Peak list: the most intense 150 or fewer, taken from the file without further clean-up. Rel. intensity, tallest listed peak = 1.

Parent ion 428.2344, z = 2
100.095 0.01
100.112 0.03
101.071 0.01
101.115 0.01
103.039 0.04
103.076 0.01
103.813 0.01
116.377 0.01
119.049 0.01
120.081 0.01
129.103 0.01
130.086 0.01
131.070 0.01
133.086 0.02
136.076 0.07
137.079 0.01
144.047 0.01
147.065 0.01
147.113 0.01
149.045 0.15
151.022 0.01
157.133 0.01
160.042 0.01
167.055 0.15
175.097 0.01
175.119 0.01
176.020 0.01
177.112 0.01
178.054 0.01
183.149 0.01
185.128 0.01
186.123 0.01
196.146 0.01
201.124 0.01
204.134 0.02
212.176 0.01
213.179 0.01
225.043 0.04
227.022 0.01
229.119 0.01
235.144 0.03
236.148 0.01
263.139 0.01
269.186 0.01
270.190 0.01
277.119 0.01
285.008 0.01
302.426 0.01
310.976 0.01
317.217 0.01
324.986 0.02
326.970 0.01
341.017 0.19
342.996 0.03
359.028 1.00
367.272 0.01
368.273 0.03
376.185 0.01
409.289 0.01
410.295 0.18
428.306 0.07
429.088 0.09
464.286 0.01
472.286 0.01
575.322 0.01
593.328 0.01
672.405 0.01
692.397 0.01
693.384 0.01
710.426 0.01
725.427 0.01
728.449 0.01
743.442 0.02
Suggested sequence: YVEFIGK
Confidence in the match: 0.90
Modifications: none
Chemical formula: C42H62N8O11
Precursor error: +0.5 ppm
Explained intensity: 8%
Cleavages seen: 6 of 6
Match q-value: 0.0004
Measured neutral mass: 854.454 Da
Matched peaks:
147.113,y(1)
204.134,y(2)
317.217,y(3)
464.286,y(4)
593.328,y(5)
692.397,y(6)
263.139,b(2)
129.103,y(1)-H2O
130.086,y(1)-NH3
186.123,y(2)-H2O
575.322,y(5)-H2O
235.144,a(2)
120.081,imm F
136.076,imm Y
137.079,imm Y+i
236.148,a(2)+i

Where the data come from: Digestion protease: trypsin. The mass spectrometer used for acquisition was Orbitrap Fusion. The software merged each recognised isotope cluster into one peak at charge 1.